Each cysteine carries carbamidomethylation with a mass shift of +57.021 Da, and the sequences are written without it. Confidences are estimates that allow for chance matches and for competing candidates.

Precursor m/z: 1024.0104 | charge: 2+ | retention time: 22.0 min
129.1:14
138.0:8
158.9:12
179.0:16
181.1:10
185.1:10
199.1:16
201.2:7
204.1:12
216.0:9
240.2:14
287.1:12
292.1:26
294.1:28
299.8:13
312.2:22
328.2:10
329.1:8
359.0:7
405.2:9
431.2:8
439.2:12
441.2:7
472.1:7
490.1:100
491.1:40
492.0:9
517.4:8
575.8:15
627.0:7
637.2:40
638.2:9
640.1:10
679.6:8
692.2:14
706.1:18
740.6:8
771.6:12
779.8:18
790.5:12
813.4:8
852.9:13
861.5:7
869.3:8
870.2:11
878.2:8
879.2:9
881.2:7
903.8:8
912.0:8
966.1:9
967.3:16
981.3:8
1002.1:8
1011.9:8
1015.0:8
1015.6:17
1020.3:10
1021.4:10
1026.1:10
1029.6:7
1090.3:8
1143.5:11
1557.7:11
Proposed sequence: SAQKPLKVDDEAQFPTLC (90%)
PTMs: only the fixed ones; Monoisotopic mass: 2046.0092 Da; Precursor mass error: -1.4 ppm; Intensity explained: 34%; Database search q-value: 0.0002; Neutral mass: 2046.006 Da; Residues whose order the peaks leave open: S1-A2, K4-Q13, P15-T16
Annotation: {"158.9": "b2", "179.0": "y1", "287.1": "b3", "292.1": "y2", "472.1": "y4-H2O", "490.1": "y4", "491.1": "y4 M+1", "637.2": "y5", "638.2": "y5 M+1", "881.2": "y15²⁺", "1015.0": "parent-H2O²⁺", "1557.7": "b14"}

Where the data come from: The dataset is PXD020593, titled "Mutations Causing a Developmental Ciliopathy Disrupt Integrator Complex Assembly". Species in the dataset: Drosophila melanogaster and Homo sapiens. Sample conditions: strain: S2. The proteins had been digested by trypsin. What were the spectra measured on? Orbitrap Fusion. Fragment m/z values are accurate only to about 0.5.